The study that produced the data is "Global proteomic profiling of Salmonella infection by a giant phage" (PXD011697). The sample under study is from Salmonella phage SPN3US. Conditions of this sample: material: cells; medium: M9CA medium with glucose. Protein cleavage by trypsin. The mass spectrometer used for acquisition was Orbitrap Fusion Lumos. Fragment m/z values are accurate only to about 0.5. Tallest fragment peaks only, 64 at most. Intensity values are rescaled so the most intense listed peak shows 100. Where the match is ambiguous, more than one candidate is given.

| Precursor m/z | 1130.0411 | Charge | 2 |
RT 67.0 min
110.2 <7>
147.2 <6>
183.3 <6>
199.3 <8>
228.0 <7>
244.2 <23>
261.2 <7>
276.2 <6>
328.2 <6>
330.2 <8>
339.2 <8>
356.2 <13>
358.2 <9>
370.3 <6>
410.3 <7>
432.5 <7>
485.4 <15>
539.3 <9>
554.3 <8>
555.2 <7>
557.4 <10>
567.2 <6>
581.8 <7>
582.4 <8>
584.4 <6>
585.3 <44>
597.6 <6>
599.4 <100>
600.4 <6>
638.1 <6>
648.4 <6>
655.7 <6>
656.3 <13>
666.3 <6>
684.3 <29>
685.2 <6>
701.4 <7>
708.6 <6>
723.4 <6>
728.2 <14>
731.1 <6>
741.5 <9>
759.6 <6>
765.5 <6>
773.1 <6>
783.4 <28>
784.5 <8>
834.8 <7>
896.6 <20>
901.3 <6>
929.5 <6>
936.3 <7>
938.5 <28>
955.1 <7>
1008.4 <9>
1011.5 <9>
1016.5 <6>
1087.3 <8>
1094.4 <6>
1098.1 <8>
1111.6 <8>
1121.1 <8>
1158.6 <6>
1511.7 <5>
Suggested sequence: (ac)-GQYGHVVIDM(ox)YPLEPGSNPK
Estimated probability: 85%
PTMs: acetylation on the N-terminus and oxidation on M10 | Formula: C101H151N25O32S | Monoisotopic mass: 2258.0678 Da | Error: -0.1 ppm | Explained intensity: 58% | Bond coverage: 12 of 19 | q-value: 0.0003 | Measured neutral mass: 2258.068 Da
Peak identities: y1 = 147.2, y2 = 244.2, y3 = 358.2, y6 = 599.4, y9 = 938.5, y18++ = 1016.5, b2 = 228.0, b5 = 585.3, b6 = 684.3, b7 = 783.4, b8 = 896.6, b9 = 1011.5, b10 = 1158.6, b18++ = 1008.4, b5-H2O = 567.2, b6-H2O = 666.3, b7-H2O = 765.5, a5 = 557.4, a6 = 656.3, precursor-H2O++ = 1121.1, imm. H = 110.2, y6 13C = 600.4, b6 13C = 685.2, b7 13C = 784.5